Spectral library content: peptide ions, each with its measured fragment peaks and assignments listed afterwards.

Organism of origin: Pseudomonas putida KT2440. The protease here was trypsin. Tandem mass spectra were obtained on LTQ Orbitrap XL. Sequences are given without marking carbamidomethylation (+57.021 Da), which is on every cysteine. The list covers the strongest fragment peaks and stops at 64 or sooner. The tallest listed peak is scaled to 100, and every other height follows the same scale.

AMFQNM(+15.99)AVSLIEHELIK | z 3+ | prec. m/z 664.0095
147.112 21 y1
165.102 20
175.090 100 a2
201.123 61 int(SL)
203.084 45 b2
229.118 57
251.121 5
262.086 18 int(NM(+15.99))
276.134 45 int(FQ)
333.123 11 int(NM(+15.99)A)
541.314 10 y9^2+
639.385 17 y5
756.904 21 y13^2+
768.420 33 y6
780.428 5
812.427 26 y14-17^2+
812.918 10
881.508 34 y7
894.464 11 y15^2+
894.971 19 y15^2+ iso1
903.426 29
994.581 5 y8
1002.497 39
1081.625 85 y9
1180.702 18 y10
1251.726 5 y11
Certainty: high, 99%

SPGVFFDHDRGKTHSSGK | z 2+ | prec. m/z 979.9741
242.113 4 b3
341.182 4 b4
378.196 8 y4
515.259 7 y5
605.309 8 y11^2+
616.306 7 y6
735.885 56
750.346 14 b7
809.882 3 y14^2+
878.917 4 y16-18^2+
887.929 25 y16^2+
906.919 7 b17^2+
915.922 21
957.518 15 y9
961.962 4
962.468 9
970.969 100 p-18^2+
1002.438 9 b9
1209.604 24 y11
1470.773 9
1618.769 4 y14
Certainty: high, 99%

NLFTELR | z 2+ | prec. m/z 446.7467
67.480 7
70.066 13
72.081 42
84.081 4
86.097 100 imm(L/I)
88.039 11
104.053 7
110.071 9
120.081 23 imm(F)
129.102 11
136.075 2
159.112 7
175.119 15 y1
183.113 4
185.164 25
200.139 47 a2
228.133 6 b2
232.140 2
272.176 2
288.202 8 y2
417.243 2 y3
518.291 12 y4
562.799 23
564.316 4
612.336 4
665.359 31 y5
Certainty: high, 99%